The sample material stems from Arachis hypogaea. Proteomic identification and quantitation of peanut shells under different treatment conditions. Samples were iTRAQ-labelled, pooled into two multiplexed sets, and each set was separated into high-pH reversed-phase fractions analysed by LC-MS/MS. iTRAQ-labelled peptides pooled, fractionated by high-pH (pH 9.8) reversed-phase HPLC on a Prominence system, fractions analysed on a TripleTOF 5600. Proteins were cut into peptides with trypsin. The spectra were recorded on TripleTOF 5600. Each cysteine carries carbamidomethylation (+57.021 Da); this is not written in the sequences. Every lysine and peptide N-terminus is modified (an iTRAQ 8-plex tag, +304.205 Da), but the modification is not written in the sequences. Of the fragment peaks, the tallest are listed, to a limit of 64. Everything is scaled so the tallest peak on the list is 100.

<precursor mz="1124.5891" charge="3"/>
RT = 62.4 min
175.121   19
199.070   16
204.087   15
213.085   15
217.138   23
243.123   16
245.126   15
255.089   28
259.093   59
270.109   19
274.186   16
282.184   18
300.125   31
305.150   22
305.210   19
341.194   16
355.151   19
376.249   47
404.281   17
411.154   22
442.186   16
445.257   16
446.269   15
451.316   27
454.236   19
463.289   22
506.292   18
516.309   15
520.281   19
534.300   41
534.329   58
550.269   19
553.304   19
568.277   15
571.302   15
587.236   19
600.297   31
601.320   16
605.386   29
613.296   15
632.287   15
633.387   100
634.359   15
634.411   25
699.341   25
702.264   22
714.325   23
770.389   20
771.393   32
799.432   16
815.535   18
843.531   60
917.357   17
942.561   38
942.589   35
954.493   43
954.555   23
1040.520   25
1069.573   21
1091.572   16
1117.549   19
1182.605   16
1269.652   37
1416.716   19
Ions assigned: 175.121: y1, 600.297: y4, 770.389: y6, 1269.652: y11, 1416.716: y12, 376.249: b1, 463.289: b2, 534.329: b3, 633.387: b4, 843.531: b6, 942.589: b7, 516.309: b3-H2O, 815.535: a6
Peptide matches:
1. ASAVPIVPDSEGTDTNPFSLDALAVFMFR - good
Monoisotopic mass: 3370.7062 Da | Precursor mass error: +11.6 ppm | Intensity explained: 30% | Backbone bonds with an ion: 11 of 28 | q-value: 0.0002 | Measured neutral mass: 3370.745 Da